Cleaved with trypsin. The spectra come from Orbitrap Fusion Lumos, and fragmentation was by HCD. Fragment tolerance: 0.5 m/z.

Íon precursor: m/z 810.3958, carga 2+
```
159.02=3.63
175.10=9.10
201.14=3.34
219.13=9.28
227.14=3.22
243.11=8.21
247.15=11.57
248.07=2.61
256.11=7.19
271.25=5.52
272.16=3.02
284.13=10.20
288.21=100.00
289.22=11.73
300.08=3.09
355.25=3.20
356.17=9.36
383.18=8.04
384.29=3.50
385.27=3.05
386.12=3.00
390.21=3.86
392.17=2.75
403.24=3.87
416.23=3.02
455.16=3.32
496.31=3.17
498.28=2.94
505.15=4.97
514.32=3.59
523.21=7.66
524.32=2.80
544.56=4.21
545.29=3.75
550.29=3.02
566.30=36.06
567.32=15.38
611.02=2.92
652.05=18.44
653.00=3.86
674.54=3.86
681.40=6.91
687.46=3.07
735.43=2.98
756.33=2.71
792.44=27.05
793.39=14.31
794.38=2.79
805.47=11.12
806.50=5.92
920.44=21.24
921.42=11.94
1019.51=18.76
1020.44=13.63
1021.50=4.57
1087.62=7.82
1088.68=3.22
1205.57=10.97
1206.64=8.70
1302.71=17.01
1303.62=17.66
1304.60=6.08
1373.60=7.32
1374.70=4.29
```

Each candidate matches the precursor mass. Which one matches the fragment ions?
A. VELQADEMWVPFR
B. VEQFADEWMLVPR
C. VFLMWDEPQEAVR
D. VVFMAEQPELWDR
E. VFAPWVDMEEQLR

The answer is E, VFAPWVDMEEQLR.

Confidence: near certain
Marked peaks: 159.02 = Imm-W, 175.10 = y1, 219.13 = a2, 247.15 = b2, 271.25 = y2-NH3, 288.21 = y2, 403.24 = y6++, 416.23 = y3, 545.29 = y4, 652.05 = y10++, 687.46 = y11++, 805.47 = y6, 806.50 = y6 13C, 920.44 = y7, 921.42 = y7 13C, 1019.51 = y8, 1020.44 = y8 13C, 1205.57 = y9, 1206.64 = y9 13C, 1302.71 = y10, 1373.60 = y11, 1374.70 = y11 13C